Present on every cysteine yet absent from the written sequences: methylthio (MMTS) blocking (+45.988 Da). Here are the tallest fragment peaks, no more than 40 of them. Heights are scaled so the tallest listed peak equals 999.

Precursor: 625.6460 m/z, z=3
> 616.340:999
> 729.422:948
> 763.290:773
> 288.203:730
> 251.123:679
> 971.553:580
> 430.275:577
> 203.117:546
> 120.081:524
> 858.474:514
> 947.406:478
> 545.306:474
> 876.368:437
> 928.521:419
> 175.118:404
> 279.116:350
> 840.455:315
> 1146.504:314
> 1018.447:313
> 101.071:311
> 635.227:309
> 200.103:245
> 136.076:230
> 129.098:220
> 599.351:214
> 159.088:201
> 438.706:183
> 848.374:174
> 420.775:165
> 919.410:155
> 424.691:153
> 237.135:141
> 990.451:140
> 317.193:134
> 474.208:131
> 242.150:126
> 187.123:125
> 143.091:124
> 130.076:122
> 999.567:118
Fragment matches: 175.118 is y1; 317.193 is y3; 430.275 is y4; 545.306 is y5; 616.340 is y6; 729.422 is y7; 928.521 is y9; 999.567 is y10; 635.227 is b5; 763.290 is b6; 876.368 is b7; 947.406 is b8; 474.208 is b8(2+); 1018.447 is b9; 1146.504 is b10; 840.455 is y8-17; 848.374 is a7; 919.410 is a8; 990.451 is a9; 200.103 is AQ internal; 242.150 is QL internal; 101.071 is Imm-Q
Rank 1: CDRVDQLAAQLADLAAR
Assignment confidence: almost certain
Other contenders: none
Formula: C76H131N25O26S2 | Theoretical neutral mass: 1873.9139 Da | Bonds covered: 11 of 16 | From protein: Vinculin (VCL, P12003) | Residues: 545-561 | Species: Gallus gallus | Observed mass: 1873.916 Da | Residues whose order the peaks leave open: C1-D5

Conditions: Derived from Gallus gallus. Recorded for this sample: strain: specific-pathogen-free White Leghorn; material: spleen; time: 4 days post-infection. Protease for the digest: trypsin. The instrument was Q Exactive.